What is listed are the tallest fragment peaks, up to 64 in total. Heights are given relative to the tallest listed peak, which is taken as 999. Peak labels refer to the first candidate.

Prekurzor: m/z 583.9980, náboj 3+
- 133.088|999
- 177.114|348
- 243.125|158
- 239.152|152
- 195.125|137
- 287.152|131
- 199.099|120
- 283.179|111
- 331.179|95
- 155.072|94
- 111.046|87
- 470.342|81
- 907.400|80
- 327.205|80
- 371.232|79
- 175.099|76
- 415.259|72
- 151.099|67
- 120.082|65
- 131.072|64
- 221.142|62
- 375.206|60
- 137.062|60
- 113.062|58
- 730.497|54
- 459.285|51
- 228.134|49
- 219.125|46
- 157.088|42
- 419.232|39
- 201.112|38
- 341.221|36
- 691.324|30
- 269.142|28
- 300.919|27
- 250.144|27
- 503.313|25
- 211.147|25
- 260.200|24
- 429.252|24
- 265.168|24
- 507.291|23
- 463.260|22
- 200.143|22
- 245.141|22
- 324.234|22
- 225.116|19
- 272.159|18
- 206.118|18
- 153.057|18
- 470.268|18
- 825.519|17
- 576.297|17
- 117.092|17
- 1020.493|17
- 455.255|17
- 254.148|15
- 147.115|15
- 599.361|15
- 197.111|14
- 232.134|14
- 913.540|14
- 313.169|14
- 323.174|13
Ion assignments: 147.115 (y1 +K), 260.200 (y2 +I), 470.342 (y4 +PI), 730.497 (y6 +FL), 576.297 (b5), 691.324 (b6 +D), 907.400 (b8 +TD), 1020.493 (b9 +L), 120.082 (imm. F)
Shortlist:
  GRTNFDTDLFLPIIK [good]
Formula: C81H128N20O23
Calculated mass: 1748.9461 Da
Precursor mass error: +14.9 ppm
Matched intensity: 9%
Bonds covered: 7 of 14

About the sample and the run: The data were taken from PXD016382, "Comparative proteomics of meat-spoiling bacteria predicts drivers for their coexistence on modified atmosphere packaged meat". The sample: material: bacterial cells; medium: meat simulation medium; time: exponential growth phase. The proteins had been digested by trypsin. Acquired on Q Exactive HF-X with HCD.